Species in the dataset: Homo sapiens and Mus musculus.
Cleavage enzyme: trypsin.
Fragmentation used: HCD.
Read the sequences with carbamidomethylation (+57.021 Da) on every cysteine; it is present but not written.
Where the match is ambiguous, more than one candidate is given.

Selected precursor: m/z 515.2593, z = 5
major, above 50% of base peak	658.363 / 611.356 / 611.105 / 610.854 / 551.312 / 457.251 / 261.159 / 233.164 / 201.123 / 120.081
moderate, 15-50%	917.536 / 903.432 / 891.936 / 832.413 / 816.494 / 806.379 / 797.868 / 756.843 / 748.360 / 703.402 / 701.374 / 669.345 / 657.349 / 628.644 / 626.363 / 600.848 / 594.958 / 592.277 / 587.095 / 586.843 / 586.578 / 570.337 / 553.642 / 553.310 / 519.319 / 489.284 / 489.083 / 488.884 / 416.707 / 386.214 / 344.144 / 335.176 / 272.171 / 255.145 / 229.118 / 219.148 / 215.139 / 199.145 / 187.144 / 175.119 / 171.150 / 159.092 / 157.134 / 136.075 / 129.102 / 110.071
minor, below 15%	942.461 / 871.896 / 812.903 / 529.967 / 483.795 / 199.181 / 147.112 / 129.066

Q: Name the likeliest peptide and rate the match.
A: IFVGSNATGTELRHWSDMLANPR (0.99)

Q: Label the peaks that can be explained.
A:
ion	m/z
imm(H)	110.071
imm(F)	120.081
imm(W)	159.092
y1	175.119
a2	233.164
y2-NH3	255.145
b2	261.159
y2	272.171
y3	386.214
y4	457.251
y5-NH3	553.310
y5	570.337
y15 3+	594.958
y16 3+	628.644
y6	701.374
y13 2+	812.903
y15 2+	891.936
y8	903.432
y16 2+	942.461